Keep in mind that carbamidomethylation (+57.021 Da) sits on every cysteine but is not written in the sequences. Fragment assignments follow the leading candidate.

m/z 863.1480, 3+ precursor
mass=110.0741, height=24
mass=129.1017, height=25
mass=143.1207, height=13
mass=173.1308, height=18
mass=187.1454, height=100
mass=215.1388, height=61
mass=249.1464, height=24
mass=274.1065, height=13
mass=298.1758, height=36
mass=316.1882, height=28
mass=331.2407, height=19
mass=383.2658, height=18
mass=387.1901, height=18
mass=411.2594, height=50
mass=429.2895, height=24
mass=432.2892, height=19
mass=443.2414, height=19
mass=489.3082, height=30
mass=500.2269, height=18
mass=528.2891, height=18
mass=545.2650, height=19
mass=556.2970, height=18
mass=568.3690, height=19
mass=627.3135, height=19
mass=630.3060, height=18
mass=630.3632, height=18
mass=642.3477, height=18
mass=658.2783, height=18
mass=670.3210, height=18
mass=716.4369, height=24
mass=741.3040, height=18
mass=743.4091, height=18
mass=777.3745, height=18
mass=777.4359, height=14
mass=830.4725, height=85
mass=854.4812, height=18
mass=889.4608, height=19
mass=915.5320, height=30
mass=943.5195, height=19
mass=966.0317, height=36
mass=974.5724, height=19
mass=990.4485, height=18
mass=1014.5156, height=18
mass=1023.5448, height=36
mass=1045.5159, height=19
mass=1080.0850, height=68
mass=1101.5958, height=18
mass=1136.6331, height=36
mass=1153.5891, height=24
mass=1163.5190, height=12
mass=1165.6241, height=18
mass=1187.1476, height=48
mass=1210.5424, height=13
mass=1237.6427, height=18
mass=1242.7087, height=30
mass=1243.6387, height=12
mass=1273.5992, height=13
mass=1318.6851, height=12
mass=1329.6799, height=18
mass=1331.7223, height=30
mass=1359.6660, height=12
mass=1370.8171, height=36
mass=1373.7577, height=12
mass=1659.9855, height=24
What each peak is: a(2) (187.1454) | y(8) (830.4725) | y(21)++ (1080.0850) | b(2) (215.1388) | b(4)-H2O (411.2594) | y(23)++ (1187.1476) | y(19)++ (966.0317) | b(3)-H2O (298.1758) | y(22)++ (1136.6331) | y(20)++ (1023.5448) | y(13) (1370.8171) | y(5) (489.3082) | y(12) (1242.7087) | b(3) (316.1882) | y(1)-H2O (129.1017) | y(7) (716.4369) | y(4) (432.2892) | int. IDTG (387.1901)
First choice: TLTLIDTGIGMTKADLINNLGTIAK
Assignment confidence: possible, 45%
Alternative assignments: TLTIIDTGIGMTKADLINNLGTIAK (possible, 45%)
Mass alone cannot separate the I and L versions.
Precursor neutral mass: 2586.422 Da

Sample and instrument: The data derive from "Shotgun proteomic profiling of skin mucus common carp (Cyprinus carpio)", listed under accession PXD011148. This one is from Cyprinus carpio. Experimental condition: material: skin mucus; treatment: Ichthyophthirius multifiliis exposure by cohabitation; time: 9 days post-exposure; group: exposed 9 days. Protease for the digest: trypsin. Instrument used: TripleTOF 5600.